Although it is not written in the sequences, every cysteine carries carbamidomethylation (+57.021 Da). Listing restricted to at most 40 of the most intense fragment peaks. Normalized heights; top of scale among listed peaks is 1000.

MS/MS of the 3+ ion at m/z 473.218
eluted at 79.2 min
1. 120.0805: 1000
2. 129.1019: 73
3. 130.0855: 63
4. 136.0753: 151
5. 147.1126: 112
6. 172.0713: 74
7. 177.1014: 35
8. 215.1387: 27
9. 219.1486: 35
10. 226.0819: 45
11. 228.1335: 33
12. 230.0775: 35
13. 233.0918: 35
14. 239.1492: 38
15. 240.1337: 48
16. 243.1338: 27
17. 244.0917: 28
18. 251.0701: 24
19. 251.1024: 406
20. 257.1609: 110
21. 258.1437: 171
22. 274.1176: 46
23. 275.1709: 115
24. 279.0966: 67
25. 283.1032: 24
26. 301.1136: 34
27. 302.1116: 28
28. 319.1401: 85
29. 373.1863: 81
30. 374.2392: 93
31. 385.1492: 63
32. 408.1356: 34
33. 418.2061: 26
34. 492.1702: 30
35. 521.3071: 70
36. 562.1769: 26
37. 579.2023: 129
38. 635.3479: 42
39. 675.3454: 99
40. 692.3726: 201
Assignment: DYENGFGNFVQK (0.99)
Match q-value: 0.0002 | Protein match: Fibrinogen-like protein 1 (FGL1, Q08830) | Organism: Homo sapiens | Residues whose order the peaks leave open: D1-Y2, N4-G5
Fragment matches:
m/z 120.0805: imm(F)
m/z 129.1019: y1-H2O
m/z 130.0855: y1-NH3
m/z 136.0753: imm(Y)
m/z 147.1126: y1
m/z 172.0713: int NG
m/z 226.0819: int EN-H2O
m/z 228.1335: int VQ
m/z 244.0917: int EN
m/z 251.1024: a2
m/z 257.1609: y2-H2O
m/z 258.1437: y2-NH3
m/z 275.1709: y2
m/z 279.0966: b2
m/z 283.1032: int ENG-H2O
m/z 301.1136: int ENG
m/z 319.1401: int NGF
m/z 374.2392: y3
m/z 408.1356: b3
m/z 418.2061: int GNFV
m/z 521.3071: y4
m/z 562.1769: b5-NH3
m/z 579.2023: b5
m/z 635.3479: y5
m/z 675.3454: y6-NH3
m/z 692.3726: y6

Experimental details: Derived from Homo sapiens. Sample conditions: material: L-PRF conditioned medium; extract: conditioned medium, 3 kDa ultrafiltration. Proteolysis was carried out with trypsin. Spectra from LTQ Orbitrap Elite, fragmentation method HCD.